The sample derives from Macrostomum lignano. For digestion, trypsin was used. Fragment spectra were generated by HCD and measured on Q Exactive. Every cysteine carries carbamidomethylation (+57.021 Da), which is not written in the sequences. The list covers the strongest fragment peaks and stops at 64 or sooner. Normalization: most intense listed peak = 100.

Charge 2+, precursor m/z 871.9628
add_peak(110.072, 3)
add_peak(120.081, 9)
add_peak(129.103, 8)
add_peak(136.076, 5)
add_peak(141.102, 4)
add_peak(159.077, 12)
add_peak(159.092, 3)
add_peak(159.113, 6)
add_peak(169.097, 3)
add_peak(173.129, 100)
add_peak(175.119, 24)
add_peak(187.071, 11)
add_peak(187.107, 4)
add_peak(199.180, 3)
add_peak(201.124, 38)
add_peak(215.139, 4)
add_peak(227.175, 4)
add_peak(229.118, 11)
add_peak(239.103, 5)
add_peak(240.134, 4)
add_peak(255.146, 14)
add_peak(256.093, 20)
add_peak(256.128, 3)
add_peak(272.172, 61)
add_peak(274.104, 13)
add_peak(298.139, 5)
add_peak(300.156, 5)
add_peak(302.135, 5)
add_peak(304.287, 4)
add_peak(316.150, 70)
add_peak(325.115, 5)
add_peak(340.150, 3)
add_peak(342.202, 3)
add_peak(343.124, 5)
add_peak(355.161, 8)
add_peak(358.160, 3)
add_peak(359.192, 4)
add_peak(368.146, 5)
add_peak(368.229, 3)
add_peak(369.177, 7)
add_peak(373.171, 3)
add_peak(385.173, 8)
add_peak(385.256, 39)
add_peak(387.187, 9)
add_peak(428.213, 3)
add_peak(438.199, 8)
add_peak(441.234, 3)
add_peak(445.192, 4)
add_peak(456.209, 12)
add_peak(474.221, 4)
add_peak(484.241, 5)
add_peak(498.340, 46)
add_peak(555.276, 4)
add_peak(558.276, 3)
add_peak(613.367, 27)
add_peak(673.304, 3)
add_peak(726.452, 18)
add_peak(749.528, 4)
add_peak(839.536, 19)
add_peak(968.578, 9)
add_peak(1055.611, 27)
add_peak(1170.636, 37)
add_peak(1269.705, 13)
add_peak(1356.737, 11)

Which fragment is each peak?
y1 = 175.119 | y2 = 272.172 | y3 = 385.256 | y4 = 498.340 | y5 = 613.367 | y6 = 726.452 | y7 = 839.536 | y8 = 968.578 | y9 = 1055.611 | y10 = 1170.636 | y11 = 1269.705 | y12 = 1356.737 | b2 = 201.124 | b3 = 316.150 | b4 = 387.187 | b5 = 474.221 | y2-NH3 = 255.146 | y3-NH3 = 368.229 | b3-H2O = 298.139 | b4-H2O = 369.177 | b5-H2O = 456.209 | b6-H2O = 555.276 | a2 = 173.129 | a4 = 359.192 | internal AS = 159.077 | internal SV-CO = 159.113 | internal SV-H2O = 169.097 | internal DA = 187.071 | internal SV = 187.107 | internal LL-CO = 199.180 | internal LL = 227.175 | internal LD = 229.118 | internal DAS-H2O = 256.093 | internal DAS = 274.104 | internal LDA = 300.156 | internal SVD = 302.135 | internal LLD = 342.202 | internal DASV = 373.171 | internal DSEL = 445.192

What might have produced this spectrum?
  SLDASVDSELLDILPR (near certain, 99%)

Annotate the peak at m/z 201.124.
The ion b2 gives the peak at m/z 201.124; it corresponds to the first 2 residues (SL), charge 1+.

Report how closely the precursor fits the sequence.
Theory gives m/z 871.9622; the error is then +0.7 ppm.

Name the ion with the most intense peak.
m/z 173.129, ion a2, the first 2 residues (SL), charge 1+, minus CO.

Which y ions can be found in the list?
y1, y2, y3, y4, y5, y6, y7, y8, y9, y10, y11 and y12.